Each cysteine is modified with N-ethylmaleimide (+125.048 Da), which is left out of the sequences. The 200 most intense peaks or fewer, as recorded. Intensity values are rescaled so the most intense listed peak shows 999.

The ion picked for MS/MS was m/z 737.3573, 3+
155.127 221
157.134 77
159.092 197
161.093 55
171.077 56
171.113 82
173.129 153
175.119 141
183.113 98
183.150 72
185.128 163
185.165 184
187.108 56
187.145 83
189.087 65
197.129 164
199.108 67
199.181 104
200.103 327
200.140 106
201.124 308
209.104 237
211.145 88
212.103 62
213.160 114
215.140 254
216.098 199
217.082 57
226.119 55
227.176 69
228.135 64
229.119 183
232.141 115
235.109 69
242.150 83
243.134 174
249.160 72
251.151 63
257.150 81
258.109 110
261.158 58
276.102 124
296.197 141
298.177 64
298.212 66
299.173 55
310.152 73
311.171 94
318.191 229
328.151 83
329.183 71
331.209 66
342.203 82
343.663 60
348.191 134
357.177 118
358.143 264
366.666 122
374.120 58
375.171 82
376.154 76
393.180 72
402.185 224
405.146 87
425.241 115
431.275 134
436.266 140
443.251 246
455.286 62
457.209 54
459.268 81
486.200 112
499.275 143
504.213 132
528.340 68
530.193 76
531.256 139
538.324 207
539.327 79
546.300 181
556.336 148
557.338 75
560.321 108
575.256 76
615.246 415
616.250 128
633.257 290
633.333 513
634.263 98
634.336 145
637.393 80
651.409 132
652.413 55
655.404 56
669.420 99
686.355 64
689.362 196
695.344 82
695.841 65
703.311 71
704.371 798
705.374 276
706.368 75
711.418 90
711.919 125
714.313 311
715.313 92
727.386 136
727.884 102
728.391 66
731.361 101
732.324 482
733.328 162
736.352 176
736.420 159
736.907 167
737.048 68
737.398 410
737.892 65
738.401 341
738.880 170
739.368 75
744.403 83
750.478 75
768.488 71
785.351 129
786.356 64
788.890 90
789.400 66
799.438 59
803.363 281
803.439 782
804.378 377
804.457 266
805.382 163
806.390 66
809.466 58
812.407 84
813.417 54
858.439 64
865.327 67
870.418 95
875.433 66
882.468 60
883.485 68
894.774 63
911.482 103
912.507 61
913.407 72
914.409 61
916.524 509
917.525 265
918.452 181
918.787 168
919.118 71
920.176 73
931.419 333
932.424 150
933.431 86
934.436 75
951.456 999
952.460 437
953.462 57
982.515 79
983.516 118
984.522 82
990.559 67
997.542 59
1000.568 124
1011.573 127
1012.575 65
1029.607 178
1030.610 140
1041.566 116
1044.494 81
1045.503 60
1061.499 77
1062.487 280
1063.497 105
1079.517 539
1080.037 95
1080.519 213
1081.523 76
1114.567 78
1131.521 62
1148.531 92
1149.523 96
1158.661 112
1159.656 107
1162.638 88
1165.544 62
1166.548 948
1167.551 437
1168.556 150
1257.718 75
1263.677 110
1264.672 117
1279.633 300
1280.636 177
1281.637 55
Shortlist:
* EVM[Oxidation]QEVAQLSQFDEELYK[Label:13C(6)15N(2)], probability 99%
Monoisotopic mass: 2209.0340 Da | Explained intensity: 42% | Bond coverage: 15 of 17 | Observed mass: 2209.050 Da
What each peak is: 951.456 y7, 1166.548 y9, 1079.517 y8, 732.324 b6, 952.460 y7 M+1, 1167.551 y9 M+1, 615.246 b5-H2O, 931.419 b8, 200.103 int AQ, 714.313 b6-H2O, 201.124 a2, 1279.633 y10, 633.257 b5, 803.363 b7, 1062.487 y8-NH3, 358.143 b3-H2O, 215.140 int EL-CO, 318.191 y2, 155.127 y1, 1080.519 y8 M+1, 216.098 int SQ, 689.362 y5, 229.119 b2, 1280.636 y10 M+1, 243.134 int EL, 733.328 b6 M+1, 932.424 b8 M+1, 1168.556 y9 M+2, 531.256 y8-H2O++, 431.275 y3, 504.213 b4, 785.351 b7-H2O, 616.250 b5-H2O M+1, 276.102 int M[Oxidation]Q, 357.177 int QEV, 486.200 b4-H2O, 258.109 int QE, 560.321 y4, 1063.497 y8-NH3 M+1, 634.263 b5 M+1, 1149.523 y9-NH3, 311.171 int QLS-H2O, 715.313 b6-H2O M+1, 1148.531 y9-H2O, 405.146 int M[Oxidation]QE, 933.431 b8 M+2, 242.150 int QL, 695.344 y11-H2O++, 375.171 int VM[Oxidation]Q, 171.113 int VA, 1061.499 y8-H2O, 376.154 b3, 1081.523 y8 M+2, 739.368 b7-CH4SO, 934.436 b8 M+3, 913.407 b8-H2O, 329.183 int QLS, 695.841 y11-H2O++ M+1, 786.356 b7-H2O M+1, 914.409 b8-H2O M+1, 374.120 int DEE, 953.462 y7 M+2, 1281.637 y10 M+2, 299.173 int VAQ

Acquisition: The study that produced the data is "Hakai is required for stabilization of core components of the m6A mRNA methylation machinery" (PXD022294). The sample originates from Drosophila melanogaster. The sample: strain: S2R+; material: cells; silac mix: Hakai knockdown (heavy) vs lacZ control knockdown (light), forward. Cleaved with trypsin. Measured on Q Exactive Plus (HCD).